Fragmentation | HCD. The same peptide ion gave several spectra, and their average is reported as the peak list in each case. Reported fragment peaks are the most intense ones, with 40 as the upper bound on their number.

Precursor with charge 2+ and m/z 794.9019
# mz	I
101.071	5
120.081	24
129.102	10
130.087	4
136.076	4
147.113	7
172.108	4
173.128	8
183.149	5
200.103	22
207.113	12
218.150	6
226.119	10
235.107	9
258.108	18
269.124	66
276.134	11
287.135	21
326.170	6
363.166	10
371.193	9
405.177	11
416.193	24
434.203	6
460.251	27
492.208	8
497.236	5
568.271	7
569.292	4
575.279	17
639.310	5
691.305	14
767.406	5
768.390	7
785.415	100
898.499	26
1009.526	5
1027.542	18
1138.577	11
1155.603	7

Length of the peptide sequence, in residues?
15 residues.

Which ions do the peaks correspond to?
ion	m/z
y1	147.113
y2	218.150
y5	460.251
y6	575.279
y8	785.415
y9	898.499
y10	1027.542
y11	1155.603
b2	200.103
b3	287.135
b4	434.203
b6	691.305
y1-H2O	129.102
y1-NH3	130.087
y8-H2O	767.406
y8-NH3	768.390
y10-H2O	1009.526
y11-NH3	1138.577
b3-H2O	269.124
b4-H2O	416.193
a2	172.108
internal-SF-CO	207.113
internal-SF	235.107
internal-QE	258.108
internal-FQ	276.134
internal-PID	326.170
internal-SFQ	363.166
internal-QEL	371.193
internal-FQE	405.177
internal-SFQE	492.208
internal-PIDGN	497.236
internal-PIDGNA	568.271
immonium Q	101.071
immonium F	120.081

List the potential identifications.
[Carbamyl]-GVSFQELPIDGNAAK
Certainty: confident, 99%
Other contenders: none

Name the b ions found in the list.
b2, b3, b4 and b6.